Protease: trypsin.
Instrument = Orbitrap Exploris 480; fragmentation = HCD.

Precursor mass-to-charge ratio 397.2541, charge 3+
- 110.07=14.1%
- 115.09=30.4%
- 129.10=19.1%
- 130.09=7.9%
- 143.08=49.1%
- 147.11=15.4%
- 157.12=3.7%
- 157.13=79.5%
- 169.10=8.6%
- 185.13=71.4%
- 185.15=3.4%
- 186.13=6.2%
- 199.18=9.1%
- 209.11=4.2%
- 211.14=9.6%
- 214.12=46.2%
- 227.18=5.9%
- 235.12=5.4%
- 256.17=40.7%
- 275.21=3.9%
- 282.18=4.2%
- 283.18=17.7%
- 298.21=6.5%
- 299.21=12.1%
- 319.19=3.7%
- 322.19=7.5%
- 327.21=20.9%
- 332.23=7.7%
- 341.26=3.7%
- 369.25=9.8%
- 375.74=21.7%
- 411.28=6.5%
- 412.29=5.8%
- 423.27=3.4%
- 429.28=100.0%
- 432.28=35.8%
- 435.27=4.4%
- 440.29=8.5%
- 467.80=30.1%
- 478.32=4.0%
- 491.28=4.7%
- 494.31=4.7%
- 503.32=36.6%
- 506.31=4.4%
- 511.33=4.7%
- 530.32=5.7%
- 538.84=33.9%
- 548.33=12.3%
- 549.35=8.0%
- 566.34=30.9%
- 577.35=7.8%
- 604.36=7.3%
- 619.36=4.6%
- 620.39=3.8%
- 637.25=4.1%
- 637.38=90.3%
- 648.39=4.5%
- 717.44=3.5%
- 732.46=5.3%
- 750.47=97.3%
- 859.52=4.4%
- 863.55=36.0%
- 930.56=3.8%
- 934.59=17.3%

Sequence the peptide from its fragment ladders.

Since the precursor at m/z 397.2541 has charge 3+, its neutral mass is 1188.740 Da.

Start at 19.018 (water plus a proton) and follow the y series from the C-terminus:
y1 147.11: +128.09 = K
y2 275.21: +128.10 = K
y3 332.23: +57.02 = G
y4 429.28: +97.05 = P
y5 566.34: +137.06 = H
y6 637.38: +71.04 = A
y7 750.47: +113.09 = L/I
y8 863.55: +113.08 = L/I
y9 934.59: +71.04 = A
Step from the last y ion to MH+: 255.16 = possibly R + V (order not shown)

b series, N-terminal residue first, counted from a proton (1.007):
b2 185.13: +184.12 = possibly A + L/I (order not shown)
b3 256.17: +71.04 = A
b4 327.21: +71.04 = A
b5 440.29: +113.08 = L/I

Combined: {184.12}AALLAHPGKK. These steps give only the mass of each gap. Read L as L or I.

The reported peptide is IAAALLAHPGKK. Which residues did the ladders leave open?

184.12: IA, 184.121 by calculation
Total: 1188.734 Da calculated, 1188.740 Da from the precursor.

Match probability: 99%
Peak annotations: 110.07 [imm(H)], 115.09 [AA-CO internal], 129.10 [y1-H2O], 130.09 [y1-NH3], 143.08 [AA internal], 147.11 [y1], 157.13 [a2], 185.13 [b2], 186.13 [b2 M+1], 199.18 [LL-CO internal], 209.11 [AH internal], 214.12 [AAA internal], 227.18 [LL internal], 235.12 [HP internal], 256.17 [b3], 275.21 [y2], 283.18 [PGK internal], 298.21 [ALL internal], 299.21 [a4], 319.19 [y6++], 322.19 [LAH internal], 327.21 [b4], 332.23 [y3], 369.25 [AALL internal], 375.74 [y7++], 411.28 [y4-H2O], 412.29 [a5], 429.28 [y4], 432.28 [y8++], 435.27 [LLAH internal], 440.29 [b5], 467.80 [y9++], 503.32 [y10++], 530.32 [y11-NH3++], 538.84 [y11++], 566.34 [y5], 637.38 [y6], 750.47 [y7], 863.55 [y8], 934.59 [y9]